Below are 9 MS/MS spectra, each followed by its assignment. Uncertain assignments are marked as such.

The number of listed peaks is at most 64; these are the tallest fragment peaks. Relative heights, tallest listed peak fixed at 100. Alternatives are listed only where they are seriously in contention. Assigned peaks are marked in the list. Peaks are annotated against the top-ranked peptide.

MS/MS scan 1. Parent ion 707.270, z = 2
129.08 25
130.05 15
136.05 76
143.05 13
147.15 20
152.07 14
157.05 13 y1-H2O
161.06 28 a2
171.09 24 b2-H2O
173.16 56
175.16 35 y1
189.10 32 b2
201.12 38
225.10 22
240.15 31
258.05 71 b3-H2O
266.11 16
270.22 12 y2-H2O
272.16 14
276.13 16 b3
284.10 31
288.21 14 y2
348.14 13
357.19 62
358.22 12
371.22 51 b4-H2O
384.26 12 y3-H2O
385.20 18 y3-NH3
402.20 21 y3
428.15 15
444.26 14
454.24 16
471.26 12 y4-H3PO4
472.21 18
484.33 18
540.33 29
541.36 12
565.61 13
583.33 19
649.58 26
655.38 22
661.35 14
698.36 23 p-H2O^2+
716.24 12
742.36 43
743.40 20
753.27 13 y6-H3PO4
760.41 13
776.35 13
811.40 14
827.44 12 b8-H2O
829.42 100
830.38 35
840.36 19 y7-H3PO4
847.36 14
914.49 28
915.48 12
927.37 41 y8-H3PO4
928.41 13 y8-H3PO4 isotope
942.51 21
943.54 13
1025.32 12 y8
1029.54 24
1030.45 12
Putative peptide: TSSLSSDS[+79.9663]S[+79.9663]NLR
Est. probability: 40%
Alternative assignments: TSSLSS[+79.9663]DSS[+79.9663]NLR 20%; TSSLS[+79.9663]SDSS[+79.9663]NLR 20%; TSSLSS[+79.9663]DS[+79.9663]SNLR 5%
The site of the modification is ambiguous.
Source protein: Dysbindin domain-containing protein 2 (Dbndd2, Q9CRD4)

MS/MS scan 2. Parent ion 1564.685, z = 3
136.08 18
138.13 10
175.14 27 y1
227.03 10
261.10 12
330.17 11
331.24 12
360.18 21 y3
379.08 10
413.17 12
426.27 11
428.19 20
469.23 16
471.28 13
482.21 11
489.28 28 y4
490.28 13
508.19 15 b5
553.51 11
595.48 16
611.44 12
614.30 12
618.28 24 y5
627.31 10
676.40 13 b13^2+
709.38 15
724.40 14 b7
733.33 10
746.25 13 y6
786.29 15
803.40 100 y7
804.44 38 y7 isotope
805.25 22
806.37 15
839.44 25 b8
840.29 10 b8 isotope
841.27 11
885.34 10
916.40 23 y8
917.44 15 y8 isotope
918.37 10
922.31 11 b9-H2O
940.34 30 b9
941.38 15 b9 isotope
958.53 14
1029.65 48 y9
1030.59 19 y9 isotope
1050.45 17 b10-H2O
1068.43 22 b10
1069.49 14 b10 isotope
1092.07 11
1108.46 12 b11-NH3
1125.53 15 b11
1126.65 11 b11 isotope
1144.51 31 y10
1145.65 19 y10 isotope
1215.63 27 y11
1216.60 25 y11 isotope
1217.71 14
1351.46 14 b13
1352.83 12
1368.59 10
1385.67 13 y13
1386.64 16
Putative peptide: LEGAHSEDTQGPELGSQDLVEDDTVDSDAT[+79.9663]N[+0.9840]GLADLLGQEEGQR
Est. probability: 30%
Alternative assignments: LEGAHSEDTQGPELGS[+79.9663]QDLVEDDTVDSDATNGLADLLGQEEGQR isolated at M+1 30%; LEGAHSEDTQGPELGSQDLVEDDTVDS[+79.9663]DATNGLADLLGQEEGQR isolated at M+1 10%; LEGAHSEDTQGPELGSQDLVEDDTVDSDAT[+79.9663]NGLADLLGQEEGQR isolated at M+1 10%

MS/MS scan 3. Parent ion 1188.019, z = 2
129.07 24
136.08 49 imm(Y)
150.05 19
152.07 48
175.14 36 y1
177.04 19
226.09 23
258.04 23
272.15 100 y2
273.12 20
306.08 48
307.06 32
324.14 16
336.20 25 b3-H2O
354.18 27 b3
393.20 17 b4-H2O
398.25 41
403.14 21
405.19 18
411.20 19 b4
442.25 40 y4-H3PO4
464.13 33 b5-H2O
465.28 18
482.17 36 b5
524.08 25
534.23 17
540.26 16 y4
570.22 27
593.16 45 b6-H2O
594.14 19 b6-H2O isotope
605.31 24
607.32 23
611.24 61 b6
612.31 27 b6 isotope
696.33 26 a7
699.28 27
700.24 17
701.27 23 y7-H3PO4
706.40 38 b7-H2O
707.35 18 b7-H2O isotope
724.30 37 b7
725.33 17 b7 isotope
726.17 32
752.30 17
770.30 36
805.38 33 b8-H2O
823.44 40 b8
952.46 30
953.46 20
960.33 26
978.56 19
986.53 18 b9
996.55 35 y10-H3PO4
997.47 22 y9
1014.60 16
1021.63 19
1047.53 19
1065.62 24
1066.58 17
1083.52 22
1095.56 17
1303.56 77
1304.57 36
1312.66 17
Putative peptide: TDHGAEIVYKS[+79.9663]PVVSGDTS[+79.9663]PR
Est. probability: 85%
Alternative assignments: TDHGAEIVY[+79.9663]KSPVVSGDTS[+79.9663]PR 5%; TDHGAEIVYKS[+79.9663]PVVSGDT[+79.9663]SPR 5%
The site of the modification is ambiguous.
Calculated mass: 2374.0243 Da
Source protein: Microtubule-associated protein tau (Mapt, P10637)

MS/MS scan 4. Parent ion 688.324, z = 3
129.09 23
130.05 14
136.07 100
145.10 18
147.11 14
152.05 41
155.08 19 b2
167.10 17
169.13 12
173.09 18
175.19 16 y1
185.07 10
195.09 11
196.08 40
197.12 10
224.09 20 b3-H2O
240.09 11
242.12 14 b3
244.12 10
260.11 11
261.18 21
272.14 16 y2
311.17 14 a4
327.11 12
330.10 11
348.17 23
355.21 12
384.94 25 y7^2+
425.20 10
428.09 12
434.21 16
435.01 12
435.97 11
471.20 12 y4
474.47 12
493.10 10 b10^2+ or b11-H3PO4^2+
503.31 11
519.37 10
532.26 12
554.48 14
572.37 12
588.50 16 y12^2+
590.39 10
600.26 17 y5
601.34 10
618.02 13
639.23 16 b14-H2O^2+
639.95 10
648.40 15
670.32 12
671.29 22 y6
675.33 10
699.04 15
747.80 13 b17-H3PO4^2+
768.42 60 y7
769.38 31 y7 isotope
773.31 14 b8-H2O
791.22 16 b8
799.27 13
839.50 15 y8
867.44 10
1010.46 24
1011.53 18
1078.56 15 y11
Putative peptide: GPSPSS[+79.9663]PTPPPAAAPAEQAPR
Est. probability: 55%
Alternative assignments: GPSPSSPT[+79.9663]PPPAAAPAEQAPR 25%; GPS[+79.9663]PSSPTPPPAAAPAEQAPR 10%; GPSPS[+79.9663]SPTPPPAAAPAEQAPR 10%
The site of the modification is ambiguous.
Source protein: Glucocorticoid-induced transcript 1 protein (Glcci1, Q8K3I9)

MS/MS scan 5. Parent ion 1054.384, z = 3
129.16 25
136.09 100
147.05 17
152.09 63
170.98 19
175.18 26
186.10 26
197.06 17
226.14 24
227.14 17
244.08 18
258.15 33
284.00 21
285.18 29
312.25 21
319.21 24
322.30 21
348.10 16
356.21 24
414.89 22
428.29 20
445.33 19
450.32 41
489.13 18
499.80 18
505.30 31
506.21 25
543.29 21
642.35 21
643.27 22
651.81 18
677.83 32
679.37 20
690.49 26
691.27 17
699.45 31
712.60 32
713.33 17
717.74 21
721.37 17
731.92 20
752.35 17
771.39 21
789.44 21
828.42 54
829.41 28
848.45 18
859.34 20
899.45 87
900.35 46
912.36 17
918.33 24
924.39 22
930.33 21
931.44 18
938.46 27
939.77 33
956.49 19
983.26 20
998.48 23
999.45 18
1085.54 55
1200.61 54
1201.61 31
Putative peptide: no peptide assigned

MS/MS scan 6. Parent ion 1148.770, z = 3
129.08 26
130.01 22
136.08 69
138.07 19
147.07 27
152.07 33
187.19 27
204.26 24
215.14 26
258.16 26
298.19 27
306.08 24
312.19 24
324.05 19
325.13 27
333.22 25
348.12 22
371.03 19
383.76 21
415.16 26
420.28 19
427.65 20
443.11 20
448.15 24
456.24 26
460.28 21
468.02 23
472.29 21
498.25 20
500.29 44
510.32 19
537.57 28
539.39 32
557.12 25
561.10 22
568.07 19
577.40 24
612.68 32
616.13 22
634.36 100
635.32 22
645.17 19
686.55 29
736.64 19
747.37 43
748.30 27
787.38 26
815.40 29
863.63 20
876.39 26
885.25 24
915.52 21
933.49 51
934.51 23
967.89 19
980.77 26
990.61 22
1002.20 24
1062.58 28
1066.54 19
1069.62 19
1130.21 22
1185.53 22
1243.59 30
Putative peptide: no peptide assigned

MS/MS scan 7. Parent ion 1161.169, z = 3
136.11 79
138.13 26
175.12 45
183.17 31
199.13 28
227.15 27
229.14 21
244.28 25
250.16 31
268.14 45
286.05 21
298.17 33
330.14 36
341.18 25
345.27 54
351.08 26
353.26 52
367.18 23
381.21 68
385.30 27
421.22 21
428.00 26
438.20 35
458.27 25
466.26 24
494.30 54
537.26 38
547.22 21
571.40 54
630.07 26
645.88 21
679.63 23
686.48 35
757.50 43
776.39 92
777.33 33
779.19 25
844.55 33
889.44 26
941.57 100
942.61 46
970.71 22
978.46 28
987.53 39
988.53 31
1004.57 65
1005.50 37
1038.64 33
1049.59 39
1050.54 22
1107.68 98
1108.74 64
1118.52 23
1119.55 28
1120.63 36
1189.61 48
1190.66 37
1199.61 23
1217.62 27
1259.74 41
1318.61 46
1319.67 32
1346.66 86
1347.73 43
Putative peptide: not identified

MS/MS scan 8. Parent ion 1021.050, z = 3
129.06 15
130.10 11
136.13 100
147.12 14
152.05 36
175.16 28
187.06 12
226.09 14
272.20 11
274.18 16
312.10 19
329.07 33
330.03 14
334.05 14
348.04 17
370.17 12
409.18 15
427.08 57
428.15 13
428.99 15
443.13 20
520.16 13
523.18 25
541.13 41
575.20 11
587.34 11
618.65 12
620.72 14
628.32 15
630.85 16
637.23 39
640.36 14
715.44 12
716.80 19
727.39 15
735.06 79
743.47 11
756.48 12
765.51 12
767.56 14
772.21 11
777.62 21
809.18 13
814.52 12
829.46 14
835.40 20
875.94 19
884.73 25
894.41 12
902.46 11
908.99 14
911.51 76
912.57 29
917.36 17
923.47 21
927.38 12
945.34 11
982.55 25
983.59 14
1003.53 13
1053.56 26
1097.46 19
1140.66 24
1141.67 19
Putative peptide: no peptide assigned

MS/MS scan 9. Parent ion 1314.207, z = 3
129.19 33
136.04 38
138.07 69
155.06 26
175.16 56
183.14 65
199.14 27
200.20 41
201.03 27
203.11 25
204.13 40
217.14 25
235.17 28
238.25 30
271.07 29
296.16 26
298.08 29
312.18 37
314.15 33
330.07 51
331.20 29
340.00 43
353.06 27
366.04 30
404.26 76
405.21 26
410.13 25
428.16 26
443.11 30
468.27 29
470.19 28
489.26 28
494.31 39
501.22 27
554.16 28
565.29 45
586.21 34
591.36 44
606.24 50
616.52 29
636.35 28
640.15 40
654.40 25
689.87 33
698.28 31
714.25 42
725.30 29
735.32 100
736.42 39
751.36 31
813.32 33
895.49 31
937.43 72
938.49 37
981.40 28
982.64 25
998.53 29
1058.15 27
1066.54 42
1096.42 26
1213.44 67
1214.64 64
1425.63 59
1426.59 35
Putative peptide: unidentified

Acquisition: Taxonomy: Mus musculus. MS/MS acquired on Orbitrap Fusion Lumos. MS2 resolution: low (0.5 m/z tolerance).